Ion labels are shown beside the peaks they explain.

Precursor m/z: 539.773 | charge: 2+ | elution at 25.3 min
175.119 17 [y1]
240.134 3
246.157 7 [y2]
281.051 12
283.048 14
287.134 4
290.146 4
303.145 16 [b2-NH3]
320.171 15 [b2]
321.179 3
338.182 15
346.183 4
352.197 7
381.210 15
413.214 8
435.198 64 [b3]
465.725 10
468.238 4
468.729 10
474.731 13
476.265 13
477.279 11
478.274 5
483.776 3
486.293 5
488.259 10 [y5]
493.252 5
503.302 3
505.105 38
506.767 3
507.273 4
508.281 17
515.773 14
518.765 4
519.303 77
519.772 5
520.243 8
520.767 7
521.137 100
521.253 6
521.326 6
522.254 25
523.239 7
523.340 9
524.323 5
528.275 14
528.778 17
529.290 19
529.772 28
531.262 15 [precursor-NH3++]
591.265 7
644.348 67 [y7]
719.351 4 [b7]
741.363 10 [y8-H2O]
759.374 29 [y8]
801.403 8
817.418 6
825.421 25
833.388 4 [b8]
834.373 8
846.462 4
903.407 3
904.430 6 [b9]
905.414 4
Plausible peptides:
1) YRDGVGANAR (very strong, 99%)
Molecular formula: C44H71N17O15
Monoisotopic mass: 1077.5316 Da
Share of listed intensity explained: 29%
Bond coverage: 6 of 9
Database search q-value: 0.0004
Order not fixed by the main ion series: Y1-R2, G4-V5, G6-A7

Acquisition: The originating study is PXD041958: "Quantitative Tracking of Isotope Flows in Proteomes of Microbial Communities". The proteins were cleaved with trypsin. Tandem mass spectra were obtained on LTQ Orbitrap Velos by means of CID fragmentation.